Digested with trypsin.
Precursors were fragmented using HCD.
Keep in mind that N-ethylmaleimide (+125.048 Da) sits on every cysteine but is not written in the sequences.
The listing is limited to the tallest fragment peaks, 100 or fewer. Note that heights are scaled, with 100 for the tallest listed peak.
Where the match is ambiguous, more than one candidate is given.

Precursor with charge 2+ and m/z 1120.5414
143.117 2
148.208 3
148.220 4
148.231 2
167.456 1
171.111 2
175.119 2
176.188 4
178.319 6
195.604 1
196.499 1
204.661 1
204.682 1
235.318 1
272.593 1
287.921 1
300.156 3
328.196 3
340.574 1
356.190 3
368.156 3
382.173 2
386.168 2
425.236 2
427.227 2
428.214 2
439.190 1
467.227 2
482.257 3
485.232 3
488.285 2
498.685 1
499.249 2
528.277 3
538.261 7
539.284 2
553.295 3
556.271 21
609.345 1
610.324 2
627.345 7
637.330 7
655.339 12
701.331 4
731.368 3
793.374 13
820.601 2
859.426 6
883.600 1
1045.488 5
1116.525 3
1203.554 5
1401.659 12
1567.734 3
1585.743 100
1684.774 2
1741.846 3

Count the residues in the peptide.
It contains 25 residues.

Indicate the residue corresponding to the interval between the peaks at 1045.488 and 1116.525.
The gap amounts to 71.037; the matching residue is alanine (A) at residue mass 71.037.

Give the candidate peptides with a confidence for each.
- AVEAGAGVPSPTSAGEGAGGEALER - secure, 99%

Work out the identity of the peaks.
y17 1585.743; b7 556.271; y17(2+) 793.374; b8 655.339; y15 1401.659; b8-H2O 637.330; b7-H2O 538.261; a8 627.345; y9 859.426; y11 1045.488; y13 1203.554; y15(2+) 701.331; y19 1741.846; y12 1116.525; y7 731.368; b3 300.156; y17-H2O 1567.734; a7 528.277; b6 499.249; y1 175.119; b5 428.214; y4 488.285; b2 171.111; a2 143.117

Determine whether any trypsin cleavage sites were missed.
No missed cleavages.

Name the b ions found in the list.
b2, b3, b5, b6, b7 and b8.

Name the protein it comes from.
Uncharacterized protein (FGENESH: predicted gene_8.75, A0A0K3CF81, Rhodotorula toruloides), residues 284 to 308 (shared; other genes: 2).